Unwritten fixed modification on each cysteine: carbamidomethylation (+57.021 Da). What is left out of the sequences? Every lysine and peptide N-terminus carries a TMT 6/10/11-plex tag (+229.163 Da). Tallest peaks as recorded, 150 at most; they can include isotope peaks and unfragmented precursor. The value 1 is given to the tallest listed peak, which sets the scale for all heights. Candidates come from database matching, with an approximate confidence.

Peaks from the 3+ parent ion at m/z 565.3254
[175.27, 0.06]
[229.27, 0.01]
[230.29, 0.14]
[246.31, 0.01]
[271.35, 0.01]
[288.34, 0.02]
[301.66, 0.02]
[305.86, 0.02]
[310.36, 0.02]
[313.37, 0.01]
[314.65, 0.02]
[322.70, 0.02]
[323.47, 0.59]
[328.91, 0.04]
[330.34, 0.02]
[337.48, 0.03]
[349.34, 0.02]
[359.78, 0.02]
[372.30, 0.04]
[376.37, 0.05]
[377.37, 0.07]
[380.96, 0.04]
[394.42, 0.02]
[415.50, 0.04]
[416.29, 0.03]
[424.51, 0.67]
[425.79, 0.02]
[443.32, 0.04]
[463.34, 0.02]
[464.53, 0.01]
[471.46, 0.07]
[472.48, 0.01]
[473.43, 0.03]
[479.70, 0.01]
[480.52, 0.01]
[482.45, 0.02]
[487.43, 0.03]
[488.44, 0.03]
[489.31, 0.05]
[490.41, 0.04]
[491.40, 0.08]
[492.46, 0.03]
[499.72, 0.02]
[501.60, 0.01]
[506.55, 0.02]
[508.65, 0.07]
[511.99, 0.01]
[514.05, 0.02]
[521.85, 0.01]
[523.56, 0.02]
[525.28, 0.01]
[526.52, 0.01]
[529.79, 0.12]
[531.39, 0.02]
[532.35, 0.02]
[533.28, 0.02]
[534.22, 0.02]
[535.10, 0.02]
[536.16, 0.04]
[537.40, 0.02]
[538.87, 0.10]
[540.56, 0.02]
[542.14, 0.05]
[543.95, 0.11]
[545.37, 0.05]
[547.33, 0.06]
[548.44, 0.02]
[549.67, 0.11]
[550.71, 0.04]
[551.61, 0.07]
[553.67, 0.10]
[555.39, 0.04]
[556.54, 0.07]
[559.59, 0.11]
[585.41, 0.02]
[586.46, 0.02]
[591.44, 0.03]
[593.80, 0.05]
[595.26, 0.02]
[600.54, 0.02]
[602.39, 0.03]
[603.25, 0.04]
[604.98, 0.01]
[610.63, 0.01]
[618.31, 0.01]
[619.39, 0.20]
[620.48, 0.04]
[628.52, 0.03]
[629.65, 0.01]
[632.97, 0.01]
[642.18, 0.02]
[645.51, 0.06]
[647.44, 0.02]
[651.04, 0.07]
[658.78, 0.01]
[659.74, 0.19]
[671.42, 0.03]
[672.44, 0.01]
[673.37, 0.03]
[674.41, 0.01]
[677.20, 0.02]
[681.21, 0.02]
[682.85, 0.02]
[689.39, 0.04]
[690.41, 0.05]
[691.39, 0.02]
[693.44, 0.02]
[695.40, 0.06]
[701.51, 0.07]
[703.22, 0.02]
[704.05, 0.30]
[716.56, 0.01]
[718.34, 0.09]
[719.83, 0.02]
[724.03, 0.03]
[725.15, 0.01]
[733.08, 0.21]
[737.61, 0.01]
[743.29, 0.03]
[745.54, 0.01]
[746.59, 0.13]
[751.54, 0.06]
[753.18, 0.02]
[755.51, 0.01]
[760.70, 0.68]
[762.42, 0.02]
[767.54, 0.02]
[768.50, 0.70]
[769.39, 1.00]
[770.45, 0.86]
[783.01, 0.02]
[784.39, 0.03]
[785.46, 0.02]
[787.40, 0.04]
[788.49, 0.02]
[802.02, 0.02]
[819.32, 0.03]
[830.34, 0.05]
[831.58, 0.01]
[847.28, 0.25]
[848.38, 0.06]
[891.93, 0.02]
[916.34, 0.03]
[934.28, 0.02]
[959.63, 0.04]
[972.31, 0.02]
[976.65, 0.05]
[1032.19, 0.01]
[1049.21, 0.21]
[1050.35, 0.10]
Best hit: FNQVESDKLR (very strong, 99%)
PTMs: only the fixed ones; Theoretical neutral mass: 1692.9565 Da; Precursor error: -1.2 ppm; Species: Homo sapiens; Observed mass: 1692.954 Da; Residues whose order the peaks leave open: E5-D7, L9-R10
Peak identities: 323.47 -> y3++, 424.51 -> y5++ or b5++, 491.40 -> b2+, 492.46 -> b2+ M+1, 529.79 -> y7-NH3++ or y7-H2O++, 559.59 -> precursor-H2O+++, 619.39 -> b3+, 620.48 -> b3+ M+1, 645.51 -> y3+, 659.74 -> y9++, 704.05 -> b8++, 718.34 -> b4+, 760.70 -> b9++ or y4+, 847.28 -> b5+ or y5+, 976.65 -> y6+, 1049.21 -> b7+, 1050.35 -> b7+ M+1

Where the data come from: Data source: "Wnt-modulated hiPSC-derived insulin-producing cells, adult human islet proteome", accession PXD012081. Biological source: Homo sapiens. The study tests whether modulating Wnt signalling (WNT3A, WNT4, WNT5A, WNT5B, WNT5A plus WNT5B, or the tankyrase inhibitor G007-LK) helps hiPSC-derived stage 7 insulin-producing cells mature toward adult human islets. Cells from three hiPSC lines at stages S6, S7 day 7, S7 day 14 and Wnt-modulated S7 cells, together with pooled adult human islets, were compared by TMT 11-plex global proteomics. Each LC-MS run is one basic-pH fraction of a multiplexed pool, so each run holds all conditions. The protein sample was treated with trypsin for digestion. MS instrument: Orbitrap Fusion | fragmentation: CID. Fragment m/z values are accurate only to about 0.5.